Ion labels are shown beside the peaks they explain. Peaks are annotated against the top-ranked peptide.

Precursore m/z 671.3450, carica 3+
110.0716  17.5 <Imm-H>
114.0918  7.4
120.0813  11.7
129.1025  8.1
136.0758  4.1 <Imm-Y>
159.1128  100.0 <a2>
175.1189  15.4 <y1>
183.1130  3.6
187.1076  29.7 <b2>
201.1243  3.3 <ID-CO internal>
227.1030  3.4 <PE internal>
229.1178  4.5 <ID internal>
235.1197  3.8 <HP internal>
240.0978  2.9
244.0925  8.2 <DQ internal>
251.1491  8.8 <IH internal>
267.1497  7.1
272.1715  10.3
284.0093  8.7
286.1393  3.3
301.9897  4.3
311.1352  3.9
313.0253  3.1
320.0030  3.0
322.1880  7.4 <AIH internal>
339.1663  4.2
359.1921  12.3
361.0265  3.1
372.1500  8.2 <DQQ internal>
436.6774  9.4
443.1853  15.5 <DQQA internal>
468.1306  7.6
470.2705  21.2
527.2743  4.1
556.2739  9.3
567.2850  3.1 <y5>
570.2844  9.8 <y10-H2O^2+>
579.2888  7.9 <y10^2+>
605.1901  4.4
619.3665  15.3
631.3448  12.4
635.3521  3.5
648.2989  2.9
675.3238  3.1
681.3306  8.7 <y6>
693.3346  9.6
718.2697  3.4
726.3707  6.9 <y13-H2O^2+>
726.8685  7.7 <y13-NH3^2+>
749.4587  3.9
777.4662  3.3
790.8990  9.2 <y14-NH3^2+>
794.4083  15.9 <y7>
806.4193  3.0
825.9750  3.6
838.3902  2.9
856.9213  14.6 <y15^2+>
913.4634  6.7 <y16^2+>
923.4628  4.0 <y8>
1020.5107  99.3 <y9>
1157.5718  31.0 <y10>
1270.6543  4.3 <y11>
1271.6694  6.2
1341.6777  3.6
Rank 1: SVIDQQAIHPELNGATYR
Estimated confidence: 99%
Competing matches: none
Chemical formula: C87H138N26O29
Monoisotopic mass: 2011.0123 Da
Precursor error: +0.4 ppm
From protein: C-terminal-binding protein 2 (CTBP2, P56545)
Location: 369-386
Precursor neutral mass: 2011.013 Da
Residues whose order the peaks leave open: S1-V2, D4-A7, G14-Y17

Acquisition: The specimen is from Homo sapiens. Fragmentation was carried out by HCD.